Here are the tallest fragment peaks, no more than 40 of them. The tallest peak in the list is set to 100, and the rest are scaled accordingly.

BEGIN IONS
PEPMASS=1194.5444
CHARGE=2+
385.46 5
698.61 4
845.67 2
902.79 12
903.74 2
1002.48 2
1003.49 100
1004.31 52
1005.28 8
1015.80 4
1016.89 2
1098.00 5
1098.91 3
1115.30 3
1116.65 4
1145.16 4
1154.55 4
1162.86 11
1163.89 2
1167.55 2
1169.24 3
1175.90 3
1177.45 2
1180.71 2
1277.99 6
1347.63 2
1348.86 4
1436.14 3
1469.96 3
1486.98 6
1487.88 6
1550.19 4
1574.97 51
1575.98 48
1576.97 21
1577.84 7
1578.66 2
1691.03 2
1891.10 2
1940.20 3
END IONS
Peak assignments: 385.46 = y3; 698.61 = y6; 845.67 = y7; 902.79 = y8; 1015.80 = y9; 1162.86 = y10; 1277.99 = y11; 1348.86 = y12; 1436.14 = y13; 1550.19 = y14; 1940.20 = y17; 1486.98 = b13; 1691.03 = b15; 1891.10 = b17; 1469.96 = b13-NH3; 903.74 = y8 13C; 1016.89 = y9 13C; 1163.89 = y10 13C; 1487.88 = b13 13C
Top hit: VM(ox)DSDQM(ox)NSADFLGFAEIPIR
Confidence in the match: 99%
Modified residues: oxidation on M2 and oxidation on M7 | Calculated monoisotopic mass: 2387.0773 Da | Error: -1.3 ppm | Matched intensity: 20% | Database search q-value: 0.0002 | Stretches of unproven order: V1-S4, D5-M7, A16-E17, P19-R21

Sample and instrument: Sample origin: Selaginella moellendorffii. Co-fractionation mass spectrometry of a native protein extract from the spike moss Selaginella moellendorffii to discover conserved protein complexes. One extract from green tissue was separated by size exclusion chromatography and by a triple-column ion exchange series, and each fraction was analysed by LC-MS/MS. Recorded for this sample: run type: fraction series; material: green tissue; extract: native protein extract, size exclusion chromatography; fraction: SEC fraction 06. The enzyme used for digestion was trypsin. MS/MS acquired on Orbitrap Fusion Lumos. Expect fragment mass errors of up to 0.5 m/z.